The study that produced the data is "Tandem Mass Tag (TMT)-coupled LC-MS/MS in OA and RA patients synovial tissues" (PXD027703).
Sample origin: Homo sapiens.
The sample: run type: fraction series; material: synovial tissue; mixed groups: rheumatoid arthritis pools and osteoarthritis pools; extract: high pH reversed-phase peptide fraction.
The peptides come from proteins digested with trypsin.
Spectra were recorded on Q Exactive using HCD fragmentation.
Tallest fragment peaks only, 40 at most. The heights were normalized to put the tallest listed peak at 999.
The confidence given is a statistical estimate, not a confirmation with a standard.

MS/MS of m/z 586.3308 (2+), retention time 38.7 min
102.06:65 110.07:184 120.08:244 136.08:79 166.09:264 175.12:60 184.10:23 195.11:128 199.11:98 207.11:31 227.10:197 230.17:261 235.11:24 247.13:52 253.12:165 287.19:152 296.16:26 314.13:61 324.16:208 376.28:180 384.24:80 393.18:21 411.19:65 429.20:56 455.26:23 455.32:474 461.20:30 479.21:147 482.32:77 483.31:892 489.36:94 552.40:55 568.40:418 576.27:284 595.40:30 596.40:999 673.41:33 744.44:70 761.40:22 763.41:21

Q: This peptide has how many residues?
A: It contains 9 residues.

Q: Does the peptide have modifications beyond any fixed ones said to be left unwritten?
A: Yes, namely a TMT 6/10/11-plex tag on the N-terminus.

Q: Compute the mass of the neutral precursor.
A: With 1.00728 as the proton mass, (m/z − 1.00728) × 2 = 1170.647 Da.

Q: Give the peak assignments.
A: E immonium 102.06; F immonium 120.08; y1 166.09; PP internal 195.11; PE-CO internal 199.11; PE internal 227.10; whole tag 230.17; y2-H2O 235.11; y2 253.12; b1 287.19; PES internal 314.13; PPE internal 324.16; b2 384.24; PPES internal 411.19; a3 455.32; y4-H2O 461.20; y4 479.21; b3 483.31; a4 568.40; y5 576.27; b4 596.40

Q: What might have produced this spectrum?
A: (+229.16)-GPVLPPESF (confident)

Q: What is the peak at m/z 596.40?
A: m/z 596.40 is b4: the first 4 residues (GPVL), charge 1+.